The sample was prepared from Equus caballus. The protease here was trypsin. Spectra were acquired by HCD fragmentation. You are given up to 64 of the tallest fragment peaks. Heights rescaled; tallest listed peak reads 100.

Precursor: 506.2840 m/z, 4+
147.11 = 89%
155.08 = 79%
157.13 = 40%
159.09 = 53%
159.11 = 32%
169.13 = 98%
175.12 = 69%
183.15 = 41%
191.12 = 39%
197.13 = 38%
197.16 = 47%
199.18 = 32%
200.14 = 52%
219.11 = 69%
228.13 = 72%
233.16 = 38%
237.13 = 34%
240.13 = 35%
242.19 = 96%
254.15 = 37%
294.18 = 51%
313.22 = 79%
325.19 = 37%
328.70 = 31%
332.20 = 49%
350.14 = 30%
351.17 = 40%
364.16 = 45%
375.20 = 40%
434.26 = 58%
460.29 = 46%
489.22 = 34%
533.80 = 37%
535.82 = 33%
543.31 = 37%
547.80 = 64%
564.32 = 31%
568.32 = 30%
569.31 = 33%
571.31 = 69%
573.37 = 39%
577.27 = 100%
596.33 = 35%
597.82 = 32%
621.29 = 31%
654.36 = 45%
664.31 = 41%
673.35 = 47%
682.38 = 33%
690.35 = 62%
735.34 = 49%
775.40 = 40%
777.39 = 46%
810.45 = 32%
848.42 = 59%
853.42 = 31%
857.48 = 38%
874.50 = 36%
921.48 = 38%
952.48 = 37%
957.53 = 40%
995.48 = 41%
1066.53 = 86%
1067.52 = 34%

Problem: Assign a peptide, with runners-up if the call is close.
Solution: {"IAKEEIFGPVQQIM(+15.99)KFK": "99%"}

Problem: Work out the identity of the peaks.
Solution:
y1 +K	147.11
y2 +F	294.18
y4 +M(+15.99)K	569.31
y5 +I	682.38
y5^3	228.13
y6 +Q	810.45
y10^2	596.33
b3 +IAK	313.22
b5 +EE	571.31
y7-64	874.50
y7-17	921.48
y10-64^2	564.32
b10-18^2	533.80
b11-18^2	597.82
a2	157.13
a5	543.31
internal-GPV	254.15
internal-PVQ	325.19

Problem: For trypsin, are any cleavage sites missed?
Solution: Missed cleavage count: 2; located after K3 and K15.

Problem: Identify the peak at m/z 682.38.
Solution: m/z 682.38, ion y5, the last 5 residues (IMKFK), charge 1+.

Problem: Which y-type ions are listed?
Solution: y1, y2, y4, y5, y6 and y10.

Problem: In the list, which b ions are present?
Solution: b3 and b5.